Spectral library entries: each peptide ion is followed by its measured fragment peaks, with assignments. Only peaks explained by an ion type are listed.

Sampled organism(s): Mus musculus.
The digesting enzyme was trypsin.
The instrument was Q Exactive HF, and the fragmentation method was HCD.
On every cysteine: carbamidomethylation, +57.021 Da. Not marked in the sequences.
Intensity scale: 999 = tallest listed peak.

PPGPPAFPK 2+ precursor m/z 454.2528
120.080	541	imm. F
127.086	124	int PG-CO
129.102	354	y1-H2O
130.086	78	y1-NH3
147.112	313	y1
155.081	258	int PG
195.112	120	b2
226.153	231	y2-H2O
244.164	999	y2
252.133	180	b3
323.168	97	int GPPA
328.690	389	y6 2+
391.232	71	y3
405.727	823	y8 2+
413.218	130	int PPAF
420.221	125	int PGPPA
489.280	152	a6
517.272	386	b6
559.323	186	y5
567.291	481	int PGPPAF
636.346	482	a7
656.374	390	y6
664.343	852	b7
713.395	425	y7
810.447	784	y8
Match probability: 99%